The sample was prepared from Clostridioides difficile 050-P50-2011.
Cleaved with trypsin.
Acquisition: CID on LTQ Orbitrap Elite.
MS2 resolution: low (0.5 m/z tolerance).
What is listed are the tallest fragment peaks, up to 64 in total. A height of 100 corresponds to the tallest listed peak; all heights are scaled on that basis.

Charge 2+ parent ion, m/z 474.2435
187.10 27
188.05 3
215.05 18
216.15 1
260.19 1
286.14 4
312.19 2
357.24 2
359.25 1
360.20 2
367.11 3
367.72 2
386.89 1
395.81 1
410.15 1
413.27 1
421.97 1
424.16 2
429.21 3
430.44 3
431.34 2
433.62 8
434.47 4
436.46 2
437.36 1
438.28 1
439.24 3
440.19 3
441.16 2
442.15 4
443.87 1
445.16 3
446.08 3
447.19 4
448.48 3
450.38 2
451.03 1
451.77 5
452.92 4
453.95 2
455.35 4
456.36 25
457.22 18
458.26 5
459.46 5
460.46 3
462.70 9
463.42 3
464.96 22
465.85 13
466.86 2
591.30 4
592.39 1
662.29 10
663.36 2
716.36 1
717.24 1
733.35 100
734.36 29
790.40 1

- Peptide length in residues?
  Residues: 9.

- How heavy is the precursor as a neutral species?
  946.472 Da. Working: subtract the proton mass 1.00728 from the m/z, then multiply by 2.

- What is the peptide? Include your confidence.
  TIAANNSEK (95%)

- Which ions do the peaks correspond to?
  {"187.10": "a2", "215.05": "b2", "286.14": "b3", "464.96": "parent-H2O 2+", "591.30": "y5", "592.39": "y5 iso1", "662.29": "y6", "663.36": "y6 iso1", "733.35": "y7", "734.36": "y7 iso1"}

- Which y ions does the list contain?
  y5, y6 and y7.

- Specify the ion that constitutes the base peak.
  m/z 733.35 is y7: the last 7 residues (AANNSEK), charge 1+.

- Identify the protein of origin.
  Membrane protein (SAMEA1710456_00636, A0AAX3GWJ7), residues 116 to 124 (shared; other genes: 2).